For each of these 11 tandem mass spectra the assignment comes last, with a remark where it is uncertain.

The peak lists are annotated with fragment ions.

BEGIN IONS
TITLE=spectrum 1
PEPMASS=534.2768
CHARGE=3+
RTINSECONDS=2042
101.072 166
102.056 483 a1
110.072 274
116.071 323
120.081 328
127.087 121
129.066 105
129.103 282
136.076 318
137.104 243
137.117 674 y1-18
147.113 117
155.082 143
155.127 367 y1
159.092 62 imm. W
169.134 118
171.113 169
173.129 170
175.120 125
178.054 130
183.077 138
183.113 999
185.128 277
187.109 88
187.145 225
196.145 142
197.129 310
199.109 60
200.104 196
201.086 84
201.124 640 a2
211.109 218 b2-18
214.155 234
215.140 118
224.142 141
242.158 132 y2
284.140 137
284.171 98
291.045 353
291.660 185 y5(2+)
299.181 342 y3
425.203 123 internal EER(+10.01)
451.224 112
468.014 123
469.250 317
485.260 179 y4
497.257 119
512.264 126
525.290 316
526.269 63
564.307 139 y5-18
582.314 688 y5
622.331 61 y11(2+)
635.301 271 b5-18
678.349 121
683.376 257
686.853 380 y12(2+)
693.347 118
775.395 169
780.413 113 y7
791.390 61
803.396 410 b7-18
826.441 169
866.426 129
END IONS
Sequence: EVEER(+10.01)PAPTPWGSK(+8.01)
ID confidence: 0.99
Elemental formula: C58[13C]12H107N13[15N]6O23
Calculated monoisotopic mass: 1599.8012 Da
Matched intensity: 38%
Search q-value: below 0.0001

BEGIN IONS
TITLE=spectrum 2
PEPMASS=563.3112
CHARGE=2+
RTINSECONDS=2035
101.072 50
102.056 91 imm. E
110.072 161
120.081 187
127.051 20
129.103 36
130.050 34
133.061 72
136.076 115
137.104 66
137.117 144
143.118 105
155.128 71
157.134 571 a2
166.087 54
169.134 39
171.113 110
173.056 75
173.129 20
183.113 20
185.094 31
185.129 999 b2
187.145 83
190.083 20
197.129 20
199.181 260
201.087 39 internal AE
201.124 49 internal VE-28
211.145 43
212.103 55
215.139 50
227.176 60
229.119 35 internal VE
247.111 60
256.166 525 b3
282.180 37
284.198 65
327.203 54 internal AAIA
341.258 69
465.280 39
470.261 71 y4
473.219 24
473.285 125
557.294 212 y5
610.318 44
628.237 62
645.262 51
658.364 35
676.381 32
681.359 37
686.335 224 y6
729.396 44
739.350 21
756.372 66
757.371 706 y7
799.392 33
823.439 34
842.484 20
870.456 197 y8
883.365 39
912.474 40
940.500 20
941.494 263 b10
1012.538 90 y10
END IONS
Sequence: LAAIAESGVER(+10.01)
ID confidence: 0.99
Elemental formula: C41[13C]6H82N10[15N]4O17
Calculated monoisotopic mass: 1124.6065 Da
Matched intensity: 58%
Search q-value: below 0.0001

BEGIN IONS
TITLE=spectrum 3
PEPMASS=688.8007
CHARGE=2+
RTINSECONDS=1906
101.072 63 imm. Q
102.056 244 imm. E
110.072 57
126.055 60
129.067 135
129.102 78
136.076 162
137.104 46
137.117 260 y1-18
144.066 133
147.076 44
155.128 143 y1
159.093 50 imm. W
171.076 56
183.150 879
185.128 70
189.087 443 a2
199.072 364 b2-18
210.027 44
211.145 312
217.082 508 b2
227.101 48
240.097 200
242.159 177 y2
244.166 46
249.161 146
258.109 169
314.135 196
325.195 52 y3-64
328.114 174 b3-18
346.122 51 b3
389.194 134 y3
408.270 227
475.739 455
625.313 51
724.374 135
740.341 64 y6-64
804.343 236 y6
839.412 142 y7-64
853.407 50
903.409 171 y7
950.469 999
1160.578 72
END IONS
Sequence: DTEQVDNWM(+15.99)SK(+8.01)
ID confidence: 0.99
Elemental formula: C50[13C]6H85N13[15N]2O23S
Calculated monoisotopic mass: 1375.5805 Da
Matched intensity: 40%
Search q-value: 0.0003

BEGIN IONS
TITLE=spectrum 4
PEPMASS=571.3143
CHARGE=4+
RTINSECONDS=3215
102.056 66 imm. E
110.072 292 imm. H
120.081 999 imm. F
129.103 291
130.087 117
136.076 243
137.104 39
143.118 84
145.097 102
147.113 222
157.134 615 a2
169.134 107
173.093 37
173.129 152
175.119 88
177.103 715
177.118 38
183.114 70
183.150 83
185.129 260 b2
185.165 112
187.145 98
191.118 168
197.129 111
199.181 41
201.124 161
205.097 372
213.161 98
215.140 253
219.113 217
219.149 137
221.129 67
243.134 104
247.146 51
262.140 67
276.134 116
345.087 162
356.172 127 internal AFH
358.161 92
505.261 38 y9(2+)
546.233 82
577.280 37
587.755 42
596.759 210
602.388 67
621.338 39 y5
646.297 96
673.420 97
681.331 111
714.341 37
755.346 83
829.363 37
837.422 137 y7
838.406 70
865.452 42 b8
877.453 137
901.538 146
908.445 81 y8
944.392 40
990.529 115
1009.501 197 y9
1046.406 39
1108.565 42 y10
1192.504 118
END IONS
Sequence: ALAFHPVEPVLVTASEDHTLK(+8.01)
ID confidence: 0.85
Other candidates: something else (0.15)
Elemental formula: C98[13C]6H164N24[15N]2O31
Calculated monoisotopic mass: 2281.2198 Da
Matched intensity: 32%
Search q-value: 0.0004

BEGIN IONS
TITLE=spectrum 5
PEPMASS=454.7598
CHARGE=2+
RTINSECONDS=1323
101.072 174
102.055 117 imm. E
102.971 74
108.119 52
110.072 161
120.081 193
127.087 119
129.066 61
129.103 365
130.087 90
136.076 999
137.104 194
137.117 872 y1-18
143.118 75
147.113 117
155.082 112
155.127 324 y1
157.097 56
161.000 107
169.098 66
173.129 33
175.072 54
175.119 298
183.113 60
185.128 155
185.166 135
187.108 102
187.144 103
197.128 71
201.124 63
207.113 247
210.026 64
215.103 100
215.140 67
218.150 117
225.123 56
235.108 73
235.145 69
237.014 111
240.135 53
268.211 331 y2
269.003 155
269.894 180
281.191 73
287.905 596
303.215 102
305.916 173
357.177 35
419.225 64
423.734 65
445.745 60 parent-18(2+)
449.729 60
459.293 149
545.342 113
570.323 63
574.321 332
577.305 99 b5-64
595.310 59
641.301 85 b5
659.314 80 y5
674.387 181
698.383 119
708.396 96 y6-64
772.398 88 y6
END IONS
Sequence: K(+8.01)LEM(+15.99)DLK(+8.01)
ID confidence: 0.60
Other candidates: something else (0.40)

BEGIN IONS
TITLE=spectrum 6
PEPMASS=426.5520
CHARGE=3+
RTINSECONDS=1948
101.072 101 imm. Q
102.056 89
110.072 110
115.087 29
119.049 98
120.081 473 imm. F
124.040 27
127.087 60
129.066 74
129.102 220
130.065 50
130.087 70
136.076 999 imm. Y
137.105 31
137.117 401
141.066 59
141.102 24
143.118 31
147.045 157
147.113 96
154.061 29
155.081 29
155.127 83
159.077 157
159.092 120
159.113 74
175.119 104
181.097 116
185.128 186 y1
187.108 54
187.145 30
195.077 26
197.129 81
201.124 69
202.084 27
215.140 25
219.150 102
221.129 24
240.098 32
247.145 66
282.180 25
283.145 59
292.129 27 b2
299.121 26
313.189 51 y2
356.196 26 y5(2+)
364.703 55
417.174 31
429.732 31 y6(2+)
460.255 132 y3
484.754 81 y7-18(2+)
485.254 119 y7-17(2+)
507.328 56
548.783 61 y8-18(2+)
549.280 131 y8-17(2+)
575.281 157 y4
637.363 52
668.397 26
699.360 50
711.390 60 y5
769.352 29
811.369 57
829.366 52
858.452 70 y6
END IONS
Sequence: YQQFK(+8.01)DFQR(+10.01)
ID confidence: 0.99
Elemental formula: C46[13C]12H82N10[15N]6O16
Calculated monoisotopic mass: 1276.6319 Da
Matched intensity: 44%
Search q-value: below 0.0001

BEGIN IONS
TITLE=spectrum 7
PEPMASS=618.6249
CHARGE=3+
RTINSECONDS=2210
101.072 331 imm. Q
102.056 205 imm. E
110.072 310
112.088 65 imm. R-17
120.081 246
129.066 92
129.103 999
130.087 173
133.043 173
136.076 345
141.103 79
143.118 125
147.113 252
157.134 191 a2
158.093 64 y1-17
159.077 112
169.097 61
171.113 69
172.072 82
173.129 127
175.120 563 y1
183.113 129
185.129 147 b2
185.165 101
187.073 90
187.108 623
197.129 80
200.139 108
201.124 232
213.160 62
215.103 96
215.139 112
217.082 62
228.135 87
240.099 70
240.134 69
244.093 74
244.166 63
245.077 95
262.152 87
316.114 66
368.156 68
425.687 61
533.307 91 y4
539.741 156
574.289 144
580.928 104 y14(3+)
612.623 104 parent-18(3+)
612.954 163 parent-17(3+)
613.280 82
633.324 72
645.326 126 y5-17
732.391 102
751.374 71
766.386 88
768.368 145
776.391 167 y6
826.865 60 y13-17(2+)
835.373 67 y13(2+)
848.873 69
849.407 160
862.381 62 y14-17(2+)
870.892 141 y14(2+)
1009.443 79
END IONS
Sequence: IAQLEEQLDNETKER + a calcium ion in place of two protons (+37.947 Da) (site open)
ID confidence: 0.40
Other candidates: something else (0.60)

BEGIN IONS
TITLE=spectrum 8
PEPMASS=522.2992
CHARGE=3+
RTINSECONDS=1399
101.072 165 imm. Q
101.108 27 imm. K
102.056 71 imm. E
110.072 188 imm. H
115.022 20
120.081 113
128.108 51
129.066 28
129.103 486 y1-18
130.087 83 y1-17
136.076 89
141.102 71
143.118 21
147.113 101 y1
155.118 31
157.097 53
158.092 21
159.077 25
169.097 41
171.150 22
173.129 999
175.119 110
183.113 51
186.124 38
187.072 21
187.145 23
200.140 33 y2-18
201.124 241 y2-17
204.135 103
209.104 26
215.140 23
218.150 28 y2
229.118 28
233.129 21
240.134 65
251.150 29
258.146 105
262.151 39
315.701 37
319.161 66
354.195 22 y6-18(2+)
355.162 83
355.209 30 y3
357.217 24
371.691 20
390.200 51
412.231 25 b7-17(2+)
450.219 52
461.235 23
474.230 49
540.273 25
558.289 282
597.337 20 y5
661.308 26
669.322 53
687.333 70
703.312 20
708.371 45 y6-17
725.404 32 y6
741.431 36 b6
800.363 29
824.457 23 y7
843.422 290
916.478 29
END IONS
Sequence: K(+57.02)KLDAQVQELHAK
ID confidence: 0.35
Other candidates: (+57.02)-KKLDAQVQELHAK (0.20); KK(+57.02)LDAQVQELHAK (0.10); something else (0.35)
The doubt is over which residue is modified.

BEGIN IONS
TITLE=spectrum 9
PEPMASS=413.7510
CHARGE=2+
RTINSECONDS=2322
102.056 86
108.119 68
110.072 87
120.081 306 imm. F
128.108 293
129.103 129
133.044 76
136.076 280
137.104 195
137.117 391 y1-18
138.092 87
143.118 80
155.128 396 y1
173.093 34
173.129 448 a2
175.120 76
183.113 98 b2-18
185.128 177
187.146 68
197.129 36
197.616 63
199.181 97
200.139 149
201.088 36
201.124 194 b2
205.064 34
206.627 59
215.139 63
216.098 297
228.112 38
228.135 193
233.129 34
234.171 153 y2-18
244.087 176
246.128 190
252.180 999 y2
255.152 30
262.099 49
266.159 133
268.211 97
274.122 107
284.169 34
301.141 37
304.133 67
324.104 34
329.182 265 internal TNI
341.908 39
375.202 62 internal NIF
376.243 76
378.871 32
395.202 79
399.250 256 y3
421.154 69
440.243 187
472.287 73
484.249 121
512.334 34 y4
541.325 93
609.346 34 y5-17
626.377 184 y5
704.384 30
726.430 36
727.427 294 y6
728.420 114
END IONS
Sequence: VTNIFPK(+8.01)
ID confidence: 0.99
Elemental formula: C33[13C]6H63N7[15N]2O10
Calculated monoisotopic mass: 825.4840 Da
Matched intensity: 46%
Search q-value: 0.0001

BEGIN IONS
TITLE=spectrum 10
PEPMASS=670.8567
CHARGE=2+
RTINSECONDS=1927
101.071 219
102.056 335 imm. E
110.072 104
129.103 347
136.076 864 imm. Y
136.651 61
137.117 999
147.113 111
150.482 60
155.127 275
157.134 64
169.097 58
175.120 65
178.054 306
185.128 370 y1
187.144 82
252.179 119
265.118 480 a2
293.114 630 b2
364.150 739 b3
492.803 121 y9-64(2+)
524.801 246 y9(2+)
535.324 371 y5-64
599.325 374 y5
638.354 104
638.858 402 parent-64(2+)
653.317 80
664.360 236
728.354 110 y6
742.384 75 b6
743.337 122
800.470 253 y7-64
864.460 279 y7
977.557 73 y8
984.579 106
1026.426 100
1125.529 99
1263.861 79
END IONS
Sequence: YEALK(+8.01)EPM(+15.99)VAR(+10.01)
ID confidence: 0.99
Elemental formula: C46[13C]12H95N9[15N]6O18S
Calculated monoisotopic mass: 1339.6925 Da
Matched intensity: 60%
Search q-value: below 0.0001

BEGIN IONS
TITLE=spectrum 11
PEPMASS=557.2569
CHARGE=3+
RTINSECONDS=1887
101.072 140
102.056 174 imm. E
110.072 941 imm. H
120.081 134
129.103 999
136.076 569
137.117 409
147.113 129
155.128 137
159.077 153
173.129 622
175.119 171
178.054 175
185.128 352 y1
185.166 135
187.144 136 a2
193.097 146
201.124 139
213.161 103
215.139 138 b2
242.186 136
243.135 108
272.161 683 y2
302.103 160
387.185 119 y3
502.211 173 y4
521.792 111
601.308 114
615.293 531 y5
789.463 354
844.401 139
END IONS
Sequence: TLHSDDEGTVLDDSR(+10.01)
ID confidence: 0.90
Elemental formula: C60[13C]6H106N16[15N]4O30
Calculated monoisotopic mass: 1668.7466 Da
Matched intensity: 38%
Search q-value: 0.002

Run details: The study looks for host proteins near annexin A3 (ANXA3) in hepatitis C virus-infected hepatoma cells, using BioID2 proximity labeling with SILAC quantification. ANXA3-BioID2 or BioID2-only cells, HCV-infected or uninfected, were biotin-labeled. The sample: organism: Homo sapiens; hepatitis C virus; strain: Huh7.5; material: cell lysate streptavidin pull-down; extract: biotinylated proteins, streptavidin enrichment, in-gel trypsin digest. Digest: trypsin. The measurements used Q Exactive as the mass spectrometer and HCD for fragmentation.